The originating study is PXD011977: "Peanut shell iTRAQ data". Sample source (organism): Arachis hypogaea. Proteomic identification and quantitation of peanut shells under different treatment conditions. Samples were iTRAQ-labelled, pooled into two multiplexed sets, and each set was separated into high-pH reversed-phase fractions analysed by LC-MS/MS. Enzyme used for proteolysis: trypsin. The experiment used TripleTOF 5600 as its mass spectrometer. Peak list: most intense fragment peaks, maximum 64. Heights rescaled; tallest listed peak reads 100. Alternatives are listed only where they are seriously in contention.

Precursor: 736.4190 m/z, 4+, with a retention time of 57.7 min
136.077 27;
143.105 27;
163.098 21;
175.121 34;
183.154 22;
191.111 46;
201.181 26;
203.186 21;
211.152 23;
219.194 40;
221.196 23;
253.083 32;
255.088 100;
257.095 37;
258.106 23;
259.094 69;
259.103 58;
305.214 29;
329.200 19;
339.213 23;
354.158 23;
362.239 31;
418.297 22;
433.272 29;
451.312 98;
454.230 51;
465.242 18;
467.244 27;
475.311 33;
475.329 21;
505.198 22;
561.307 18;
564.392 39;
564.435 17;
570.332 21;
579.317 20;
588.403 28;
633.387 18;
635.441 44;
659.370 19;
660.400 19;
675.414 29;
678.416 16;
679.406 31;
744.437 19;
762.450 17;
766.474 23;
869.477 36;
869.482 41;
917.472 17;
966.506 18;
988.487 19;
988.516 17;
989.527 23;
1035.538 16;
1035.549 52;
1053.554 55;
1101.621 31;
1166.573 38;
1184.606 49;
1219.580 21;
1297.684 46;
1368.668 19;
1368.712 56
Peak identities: whole tag = 305.214; b1 = 433.272; y1 = 451.312; internal PLQD = 454.230; y2 = 564.392; b2 = 570.332; y3 = 635.441; b5 = 869.477; b7-H2O = 1035.549; b7 = 1053.554; b8-H2O = 1166.573; b8 = 1184.606; b9 = 1297.684; b10 = 1368.712
Ranked matches:
1) [iTRAQ8plex]-QHVEAPSMLAIFPLQDLLALK[iTRAQ8plex] 0.99
Mods: an iTRAQ 8-plex tag on the N-terminus and an iTRAQ 8-plex tag on K21; Error: -15.5 ppm; Share of listed intensity explained: 32%; Bond coverage: 10 of 20